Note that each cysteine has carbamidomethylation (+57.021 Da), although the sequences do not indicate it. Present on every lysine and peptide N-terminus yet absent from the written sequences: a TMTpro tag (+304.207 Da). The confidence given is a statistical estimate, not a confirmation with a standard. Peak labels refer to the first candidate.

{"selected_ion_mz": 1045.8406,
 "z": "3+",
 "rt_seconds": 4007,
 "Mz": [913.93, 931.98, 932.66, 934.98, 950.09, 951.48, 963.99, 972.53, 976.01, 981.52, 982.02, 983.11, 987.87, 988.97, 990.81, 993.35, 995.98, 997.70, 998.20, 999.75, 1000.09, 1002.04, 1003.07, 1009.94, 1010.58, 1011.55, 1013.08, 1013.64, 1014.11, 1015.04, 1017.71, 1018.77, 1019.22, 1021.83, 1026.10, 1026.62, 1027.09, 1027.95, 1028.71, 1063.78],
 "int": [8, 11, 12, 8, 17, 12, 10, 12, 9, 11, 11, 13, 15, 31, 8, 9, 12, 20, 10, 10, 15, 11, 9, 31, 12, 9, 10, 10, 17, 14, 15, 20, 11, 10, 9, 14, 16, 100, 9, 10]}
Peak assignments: 951.48 = y7 | 972.53 = b6
Candidate sequences:
#1 SQEPLLDSGTSTYDEEGAADDAAGK (uncertain)
Measured neutral mass: 3134.500 Da

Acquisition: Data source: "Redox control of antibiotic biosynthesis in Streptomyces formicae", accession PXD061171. The sample was obtained from Streptomyces formicae. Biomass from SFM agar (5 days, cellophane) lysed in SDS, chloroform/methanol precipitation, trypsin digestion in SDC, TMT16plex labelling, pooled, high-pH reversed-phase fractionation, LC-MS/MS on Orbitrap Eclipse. The protease here was trypsin. Measured on Orbitrap Eclipse (CID). Low-resolution MS/MS; allow 0.5 m/z on fragment masses.